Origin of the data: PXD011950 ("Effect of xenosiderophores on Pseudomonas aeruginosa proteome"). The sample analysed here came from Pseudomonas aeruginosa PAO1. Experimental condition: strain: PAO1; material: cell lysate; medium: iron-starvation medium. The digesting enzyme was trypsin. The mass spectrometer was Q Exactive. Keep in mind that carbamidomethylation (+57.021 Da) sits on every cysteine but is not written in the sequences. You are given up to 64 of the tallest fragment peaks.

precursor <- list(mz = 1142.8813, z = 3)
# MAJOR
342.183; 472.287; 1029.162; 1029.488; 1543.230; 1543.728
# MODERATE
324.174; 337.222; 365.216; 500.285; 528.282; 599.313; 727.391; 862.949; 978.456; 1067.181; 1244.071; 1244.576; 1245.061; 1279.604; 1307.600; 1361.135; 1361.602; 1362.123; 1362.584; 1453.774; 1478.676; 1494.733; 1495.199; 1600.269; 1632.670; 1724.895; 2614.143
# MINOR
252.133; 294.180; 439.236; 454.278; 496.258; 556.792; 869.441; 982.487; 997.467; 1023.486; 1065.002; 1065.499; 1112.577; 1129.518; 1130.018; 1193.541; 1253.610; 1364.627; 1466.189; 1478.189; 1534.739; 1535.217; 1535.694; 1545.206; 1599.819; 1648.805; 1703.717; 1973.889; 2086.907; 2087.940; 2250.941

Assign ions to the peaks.
472.287 -> y4; 528.282 -> y9(2+); 1112.577 -> y10 +G; 556.792 -> y10(2+); 1453.774 -> y13 +IVE; 727.391 -> y13(2+); 1724.895 -> y16 +GVD; 862.949 -> y16(2+); 1065.002 -> y19(2+) +ECD; 1129.518 -> y20(2+) +E; 1193.541 -> y21(2+) +Q; 1244.071 -> y22(2+) +T; 1279.604 -> y23(2+) +A; 1361.135 -> y24(2+) +Y; 1466.189 -> y26(2+) +PL; 1543.230 -> y28(2+) +PG; 342.183 -> b3 +MPI; 439.236 -> b4 +P; 496.258 -> b5 +G; 1478.189 -> b27(2+); 454.278 -> y4-H2O; 324.174 -> b3-H2O; 252.133 -> internal-PGP; 365.216 -> internal-PIPG; 1065.499 -> y19(2+) iso1; 1130.018 -> y20(2+) iso1; 1244.576 -> y22(2+) iso1; 1543.728 -> y28(2+) iso1

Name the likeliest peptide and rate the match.
MPIPGPLYATQEECDGVDIVEGSQPRDPSIR
Confidence: 99%
Other candidates: none found